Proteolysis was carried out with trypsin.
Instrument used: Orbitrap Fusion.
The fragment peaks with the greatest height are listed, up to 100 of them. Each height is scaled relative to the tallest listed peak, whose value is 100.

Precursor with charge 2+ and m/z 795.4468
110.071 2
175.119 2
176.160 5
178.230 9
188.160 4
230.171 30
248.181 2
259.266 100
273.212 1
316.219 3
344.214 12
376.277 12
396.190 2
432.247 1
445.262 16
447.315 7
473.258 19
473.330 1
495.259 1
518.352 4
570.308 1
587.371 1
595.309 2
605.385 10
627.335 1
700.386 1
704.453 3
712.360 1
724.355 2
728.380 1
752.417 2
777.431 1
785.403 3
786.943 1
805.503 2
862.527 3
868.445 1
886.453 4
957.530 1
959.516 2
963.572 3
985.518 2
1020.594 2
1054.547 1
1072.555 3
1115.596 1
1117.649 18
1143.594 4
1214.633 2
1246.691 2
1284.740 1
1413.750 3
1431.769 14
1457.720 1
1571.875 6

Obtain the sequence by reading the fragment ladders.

From precursor m/z 795.4468 and charge 2+, the neutral mass comes to 1588.879 Da.

y series, C-terminal end first, starting from the mass of water plus a proton (19.018):
y1 376.277: +357.259 = K(+229.16)
y2 447.315: +71.038 = A
y3 518.352: +71.037 = A
y4 605.385: +87.033 = S
y5 704.453: +99.068 = V
y6 805.503: +101.050 = T
y7 862.527: +57.024 = G
y8 963.572: +101.045 = T
y9 1020.594: +57.022 = G
y10 1117.649: +97.055 = P
y11 1246.691: +129.042 = E
MH+ minus the last y ion: 343.20 = N with the terminal +229.16

We read the b series from the N-terminus, starting from a proton (1.007):
b1 344.214: +343.207 = N with the terminal +229.16
b2 473.258: +129.044 = E
b3 570.308: +97.050 = P
b4 627.335: +57.027 = G
b5 728.380: +101.045 = T
b6 785.403: +57.023 = G
b7 886.453: +101.050 = T
b8 985.518: +99.065 = V
b9 1072.555: +87.037 = S
b10 1143.594: +71.039 = A
b11 1214.633: +71.039 = A
Spacing between the final b ion and MH+ minus water: 357.24 = K(+229.16)

The match is the peptide [TMT6plex]-NEPGTGTVSAAK[TMT6plex]. Its calculated mass is 1588.883 Da.

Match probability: 99%
Fragment annotation: 376.277 [y1]; 447.315 [y2]; 518.352 [y3]; 605.385 [y4]; 704.453 [y5]; 805.503 [y6]; 862.527 [y7]; 963.572 [y8]; 1020.594 [y9]; 1117.649 [y10]; 1246.691 [y11]; 344.214 [b1]; 473.258 [b2]; 570.308 [b3]; 627.335 [b4]; 728.380 [b5]; 785.403 [b6]; 886.453 [b7]; 985.518 [b8]; 1072.555 [b9]; 1143.594 [b10]; 1214.633 [b11]; 587.371 [y4-18]; 868.445 [b7-18]; 1054.547 [b9-18]; 316.219 [a1]; 445.262 [a2]; 700.386 [a5]; 957.530 [a8]; 1115.596 [a10]; 786.943 [parent-17^2]; 230.171 [cleaved tag]